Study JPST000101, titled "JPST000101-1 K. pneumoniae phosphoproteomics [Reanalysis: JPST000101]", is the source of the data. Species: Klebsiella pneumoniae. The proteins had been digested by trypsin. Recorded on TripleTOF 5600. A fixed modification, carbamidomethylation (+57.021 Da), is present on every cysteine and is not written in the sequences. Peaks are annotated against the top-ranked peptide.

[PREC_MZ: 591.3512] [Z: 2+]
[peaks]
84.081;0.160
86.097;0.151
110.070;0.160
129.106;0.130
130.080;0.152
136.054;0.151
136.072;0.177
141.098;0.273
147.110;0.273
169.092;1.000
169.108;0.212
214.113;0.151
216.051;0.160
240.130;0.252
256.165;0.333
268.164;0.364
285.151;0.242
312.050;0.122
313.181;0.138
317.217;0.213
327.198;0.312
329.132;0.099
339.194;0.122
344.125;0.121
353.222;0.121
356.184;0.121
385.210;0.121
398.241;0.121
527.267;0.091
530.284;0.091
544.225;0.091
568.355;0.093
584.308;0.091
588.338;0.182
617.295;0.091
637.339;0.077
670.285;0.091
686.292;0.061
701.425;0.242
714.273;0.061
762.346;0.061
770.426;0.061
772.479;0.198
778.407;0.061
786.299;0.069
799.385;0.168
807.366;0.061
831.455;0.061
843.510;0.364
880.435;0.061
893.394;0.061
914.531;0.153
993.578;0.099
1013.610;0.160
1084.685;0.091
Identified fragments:
- y1+ +K, 147.11
- y3+ +GL, 317.22
- y6+ +AAE, 588.34
- y7+ +L, 701.43
- y9+ +AA, 843.51
- y10+ +A, 914.53
- y11+ +V, 1013.61
- b3+ +PAV, 268.16
- internal-AAL, 256.17
- internal-LAAE, 385.21
- immonium K-NH3, 84.08
- immonium L/I, 86.10
Rank 1: PAVAAALAAEGLK
Confidence: 99%
PTMs: none
Molecular formula: C53H92N14O16
Monoisotopic mass: 1180.6816 Da
Precursor error: +5.3 ppm
Share of listed intensity explained: 30%
Cleavages seen: 7 of 12
Precursor neutral mass: 1180.688 Da